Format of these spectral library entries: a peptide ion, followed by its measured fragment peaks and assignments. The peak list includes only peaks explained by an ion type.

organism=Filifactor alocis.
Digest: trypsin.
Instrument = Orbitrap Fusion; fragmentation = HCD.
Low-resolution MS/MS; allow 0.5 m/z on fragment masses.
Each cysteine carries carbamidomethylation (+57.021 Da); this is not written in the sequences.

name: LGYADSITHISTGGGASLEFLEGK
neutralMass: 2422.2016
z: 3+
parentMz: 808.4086
mz: [147.23,171.12,204.10,315.17,333.25,334.12,446.18,554.18,593.35,722.35,723.29,785.90,802.11,835.44,836.31,852.52,909.24,922.40,923.40,952.34,958.31,993.52,1010.17,1045.69,1050.52,1051.49,1071.48,1107.44,1108.49,1146.57,1155.70,1164.47,1165.57,1265.57,1266.55,1352.62,1353.56]
intensity: [9.5,21.3,32.7,15.4,21.0,26.4,18.4,12.2,24.7,37.2,16.6,11.4,32.4,24.3,11.8,21.8,11.4,30.4,20.5,24.1,19.6,11.1,100.0,94.7,21.1,9.4,12.9,14.0,8.7,14.0,96.1,36.5,19.8,29.9,13.0,43.6,42.5]
label: ["y(1)","b(2)","y(2)","y(3)-H2O","y(3)","b(3)","y(4)","y(11)++","y(5)","y(6)","y(6) iso1","b(17)-H2O++","y(16)++","y(7)","y(7) iso1","y(17)++","y(18)++","y(8)","y(8) iso1","y(19)++","b(9)","y(9)","y(20)++","y(21)++","y(10)","y(10) iso1","b(10)","y(11)","y(11) iso1","y(12)-H2O or y(23)-H2O++","y(23)++","y(12)","y(12) iso1","y(13)","y(13) iso1","y(14)","y(14) iso1"]
Confidence: 0.99

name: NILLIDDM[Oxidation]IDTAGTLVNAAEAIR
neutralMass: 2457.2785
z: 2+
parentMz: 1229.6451
mz: [175.09,200.15,228.08,341.23,359.23,437.15,454.08,455.25,488.21,559.19,567.40,630.25,744.32,843.37,956.47,1114.53,1115.58,1185.60,1286.69,1287.61,1401.68]
intensity: [15.0,14.5,45.6,100.0,15.8,14.0,64.0,26.1,13.2,18.3,20.5,26.1,40.1,17.7,13.0,42.7,20.6,24.3,24.1,19.4,28.1]
label: ["y(1)","a(2)","b(2)","b(3)","y(3)","b(4)-NH3","b(4)","b(4) iso1","y(4)","y(5)","b(5)","y(6)","y(7)","y(8)","y(9)","y(11)","y(11) iso1","y(12)","y(13)","y(13) iso1","y(14) or b(13)"]
Confidence: 0.99

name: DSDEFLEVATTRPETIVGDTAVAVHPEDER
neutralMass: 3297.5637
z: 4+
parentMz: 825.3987
mz: [175.00,203.12,300.02,304.06,317.96,391.87,429.15,476.61,548.11,594.07,645.36,747.86,765.36,782.26,783.29,789.00,822.11,864.99,881.35,894.35,902.76,935.34,951.65,952.37,953.32,968.28,1032.79,1051.40,1122.50,1182.59,1395.43]
intensity: [10.4,7.6,8.8,41.2,26.0,16.0,11.2,11.6,10.0,12.1,41.1,12.5,35.2,26.1,12.0,100.0,35.9,79.8,17.5,13.0,64.5,9.4,31.5,66.0,13.9,15.5,18.5,18.1,7.9,7.6,12.8]
label: ["y(1)","b(2)","b(3)-H2O","y(2)","b(3)","y(6)++","b(4)-H2O","y(8)++","y(4)","b(5)","y(5)","y(14)++","y(21)+++","y(6)","y(6) iso1","y(22)+++","y(23)+++","y(24)+++","y(7)","b(16)-NH3++ or b(16)-H2O++","b(16)++ or y(25)+++","b(8)","y(26)+++","y(8)","y(8) iso1","y(18)++","y(28)+++","y(9)","y(10)","y(22)++","y(13)"]
Confidence: 0.99